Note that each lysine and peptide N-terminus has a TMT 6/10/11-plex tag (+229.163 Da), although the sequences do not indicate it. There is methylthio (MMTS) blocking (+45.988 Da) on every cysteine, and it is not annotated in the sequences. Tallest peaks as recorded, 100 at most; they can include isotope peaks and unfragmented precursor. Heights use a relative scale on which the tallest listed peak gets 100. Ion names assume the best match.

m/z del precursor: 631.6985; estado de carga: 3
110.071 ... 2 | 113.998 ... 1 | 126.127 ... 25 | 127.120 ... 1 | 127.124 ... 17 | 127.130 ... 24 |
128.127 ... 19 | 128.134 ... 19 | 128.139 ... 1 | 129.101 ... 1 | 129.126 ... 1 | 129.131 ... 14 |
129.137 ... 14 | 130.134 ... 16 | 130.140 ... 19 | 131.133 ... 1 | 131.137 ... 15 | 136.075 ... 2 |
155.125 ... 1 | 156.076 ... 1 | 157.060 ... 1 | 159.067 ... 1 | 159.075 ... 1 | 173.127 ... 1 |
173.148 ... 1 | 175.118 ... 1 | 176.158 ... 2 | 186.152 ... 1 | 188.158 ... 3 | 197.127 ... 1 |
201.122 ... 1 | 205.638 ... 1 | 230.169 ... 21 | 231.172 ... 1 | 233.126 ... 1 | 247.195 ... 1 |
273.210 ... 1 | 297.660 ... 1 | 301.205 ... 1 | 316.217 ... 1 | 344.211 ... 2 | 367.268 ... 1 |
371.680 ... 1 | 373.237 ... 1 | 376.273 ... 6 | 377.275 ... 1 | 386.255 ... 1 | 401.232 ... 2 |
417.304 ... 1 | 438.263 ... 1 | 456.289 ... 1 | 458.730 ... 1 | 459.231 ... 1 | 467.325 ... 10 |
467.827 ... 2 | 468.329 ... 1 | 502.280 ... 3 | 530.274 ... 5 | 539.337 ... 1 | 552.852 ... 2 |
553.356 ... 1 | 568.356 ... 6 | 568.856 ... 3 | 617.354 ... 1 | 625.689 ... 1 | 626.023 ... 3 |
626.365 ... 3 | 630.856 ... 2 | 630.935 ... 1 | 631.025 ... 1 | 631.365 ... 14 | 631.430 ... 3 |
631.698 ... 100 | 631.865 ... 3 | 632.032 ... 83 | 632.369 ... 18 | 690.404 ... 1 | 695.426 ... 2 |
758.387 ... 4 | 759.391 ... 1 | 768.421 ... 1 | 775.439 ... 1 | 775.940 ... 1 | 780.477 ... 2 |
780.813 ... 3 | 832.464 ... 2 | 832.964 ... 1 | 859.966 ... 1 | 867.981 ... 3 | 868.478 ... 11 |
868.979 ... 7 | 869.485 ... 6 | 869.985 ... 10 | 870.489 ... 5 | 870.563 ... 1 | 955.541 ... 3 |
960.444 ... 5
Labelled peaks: y1 376.273, y2(2+) 367.268, y4(2+) 467.325, y6(2+) 568.356, y10(2+) 775.439, b1 344.211, b2 401.232, b3 530.274, b5 758.387, b7 960.444, y7-NH3(2+) 617.354, a1 316.217, a2 373.237, a3 502.280, precursor-H2O(3+) 625.689, precursor-NH3(3+) 626.023, precursor(3+) 631.698, whole tag 230.169, reporter 126.127, reporter 127.120, reporter 127.124, reporter 127.130, reporter 128.127, reporter 128.134, reporter 128.139, reporter 129.126, reporter 129.131, reporter 129.137, reporter 130.134, reporter 130.140, reporter 131.133, reporter 131.137, whole tag+i 231.172, y1+i 377.275, y4(2+)+i 467.827, y4(2+)+2i 468.329, y6(2+)+i 568.856, precursor(3+)+i 632.032, precursor(3+)+2i 632.369, b5+i 759.391, y10(2+)+i 775.940
Assignment: NGEIDSDTVKK (0.99)
Theoretical neutral mass: 1892.0823 Da
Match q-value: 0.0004
Protein: ATP-dependent 6-phosphofructokinase, platelet type (Pfkp, P47860)
Neutral mass: 1892.074 Da

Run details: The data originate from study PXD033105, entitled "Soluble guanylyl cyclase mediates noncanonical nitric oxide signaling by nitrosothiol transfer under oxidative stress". Organisms in this study: Mus musculus and Rattus norvegicus. For digestion, trypsin was used. What were the spectra measured on? Q Exactive HF.